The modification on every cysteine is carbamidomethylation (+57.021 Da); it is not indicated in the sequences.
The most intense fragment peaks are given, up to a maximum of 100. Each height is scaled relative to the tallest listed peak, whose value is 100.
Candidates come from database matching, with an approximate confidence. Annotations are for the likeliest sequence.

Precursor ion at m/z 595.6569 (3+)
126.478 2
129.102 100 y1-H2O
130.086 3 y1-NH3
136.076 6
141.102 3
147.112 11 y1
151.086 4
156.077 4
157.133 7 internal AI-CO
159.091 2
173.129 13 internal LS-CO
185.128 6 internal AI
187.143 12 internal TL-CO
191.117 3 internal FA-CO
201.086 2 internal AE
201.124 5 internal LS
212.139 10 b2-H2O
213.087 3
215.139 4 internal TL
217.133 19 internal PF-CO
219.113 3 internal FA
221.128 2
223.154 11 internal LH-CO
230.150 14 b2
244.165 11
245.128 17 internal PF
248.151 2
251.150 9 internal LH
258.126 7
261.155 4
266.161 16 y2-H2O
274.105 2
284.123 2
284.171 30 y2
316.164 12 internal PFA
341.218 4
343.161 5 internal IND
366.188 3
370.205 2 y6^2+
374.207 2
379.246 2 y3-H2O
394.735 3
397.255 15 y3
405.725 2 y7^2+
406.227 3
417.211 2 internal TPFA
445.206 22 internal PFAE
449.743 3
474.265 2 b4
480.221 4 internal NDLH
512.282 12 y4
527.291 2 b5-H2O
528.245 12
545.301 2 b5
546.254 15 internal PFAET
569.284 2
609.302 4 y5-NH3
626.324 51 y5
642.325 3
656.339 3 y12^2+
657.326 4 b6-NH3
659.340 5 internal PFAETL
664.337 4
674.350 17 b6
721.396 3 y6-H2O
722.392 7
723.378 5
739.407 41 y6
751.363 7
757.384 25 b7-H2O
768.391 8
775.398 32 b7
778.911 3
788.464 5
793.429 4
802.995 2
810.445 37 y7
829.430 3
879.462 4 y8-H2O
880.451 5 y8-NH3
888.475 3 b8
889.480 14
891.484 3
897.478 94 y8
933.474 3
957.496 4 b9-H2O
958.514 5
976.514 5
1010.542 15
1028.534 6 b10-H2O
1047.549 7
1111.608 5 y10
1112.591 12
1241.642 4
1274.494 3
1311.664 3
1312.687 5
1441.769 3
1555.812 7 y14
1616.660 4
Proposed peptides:
1. KTPFAETLSAINDLHK 99%
Molecular formula: C80H129N21O25 | Mass error: +1.1 ppm | Intensity explained: 77% | Bond coverage: 13 of 15 | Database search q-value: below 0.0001 | Protein: NADP-dependent oxidoreductase domain-containing protein (SMACR_09251, A0A8S8ZJJ8) | Position in protein: 161-176 | Order not fixed by the main ion series: K1-T2, P3-F4

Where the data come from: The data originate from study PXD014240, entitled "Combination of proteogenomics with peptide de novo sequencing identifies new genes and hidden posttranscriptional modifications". Sample: Sordaria macrospora. Recorded for this sample: strain: R19027 (wild type); genotype: wild type; genome: PRJNA391581; material: mycelium; time: 7 days; medium: BMM liquid medium; method: trypsin digestion, pH 8. Digestion enzyme: trypsin.